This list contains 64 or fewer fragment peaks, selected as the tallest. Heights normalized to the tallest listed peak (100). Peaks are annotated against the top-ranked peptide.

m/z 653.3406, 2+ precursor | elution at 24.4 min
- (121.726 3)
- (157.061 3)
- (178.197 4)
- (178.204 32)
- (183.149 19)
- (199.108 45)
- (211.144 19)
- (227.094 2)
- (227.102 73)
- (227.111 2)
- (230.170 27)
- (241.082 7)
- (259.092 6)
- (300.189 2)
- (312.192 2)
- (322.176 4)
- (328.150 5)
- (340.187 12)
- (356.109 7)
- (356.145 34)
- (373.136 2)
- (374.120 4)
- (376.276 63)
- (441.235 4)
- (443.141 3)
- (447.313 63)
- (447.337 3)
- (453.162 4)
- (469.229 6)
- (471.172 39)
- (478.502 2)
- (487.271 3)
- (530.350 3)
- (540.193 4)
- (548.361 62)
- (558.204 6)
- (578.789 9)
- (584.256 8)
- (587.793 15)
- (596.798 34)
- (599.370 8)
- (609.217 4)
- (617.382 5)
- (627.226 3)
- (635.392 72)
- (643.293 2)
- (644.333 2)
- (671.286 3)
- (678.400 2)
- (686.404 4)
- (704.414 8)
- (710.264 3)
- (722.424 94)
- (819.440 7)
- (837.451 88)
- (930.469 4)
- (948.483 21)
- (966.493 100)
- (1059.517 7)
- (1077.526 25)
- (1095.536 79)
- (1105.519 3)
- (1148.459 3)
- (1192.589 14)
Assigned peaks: 376.276 y1 +K[TMT6plex], 447.313 y2 +A, 548.361 y3 +T, 635.392 y4 +S, 722.424 y5 +S, 837.451 y6 +D, 966.493 y7 +E, 1095.536 y8 +E, 1192.589 y9 +P, 596.798 y9++, 211.144 b2 +LP, 340.187 b3 +E, 469.229 b4 +E, 584.256 b5 +D, 671.286 b6 +S, 530.350 y3-H2O, 617.382 y4-H2O, 704.414 y5-H2O, 819.440 y6-H2O, 948.483 y7-H2O, 1077.526 y8-H2O, 587.793 y9-H2O++, 322.176 b3-H2O, 183.149 a2, 312.192 a3, 441.235 a4, 643.293 a6, 644.333 p-H2O++, 199.108 int PE-CO, 227.102 int PE, 241.082 int EE-H2O, 259.092 int EE, 356.109 int EED-H2O, 356.145 int PEE, 374.120 int EED, 471.172 int PEED, 558.204 int PEEDS, 230.170 whole tag
Candidate peptides: {"LPEEDSSTAK[TMT6plex]": "high, 99%"}
PTMs: a TMT 6/10/11-plex tag on K10 | Calculated monoisotopic mass: 1304.6663 Da | Intensity explained: 90% | Bond coverage: 9 of 9 | From protein: Molybdenum cofactor biosynthesis protein 1 (Mocs1, Q5RKZ7) | Residues: 281-290 | Neutral mass: 1304.667 Da | Order taken from the database: none

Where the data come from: Organism(s): Mus musculus. Recorded for this sample: run type: fraction series; material: liver; genotype: Hlcs floxed; time: 24 h fasted; tmt mix: eGFP-injected control and iCre-injected Hlcs liver knockout; fraction: 20. Cleaved with trypsin. The mass spectrometer used was Orbitrap Fusion Lumos, with HCD as the fragmentation method.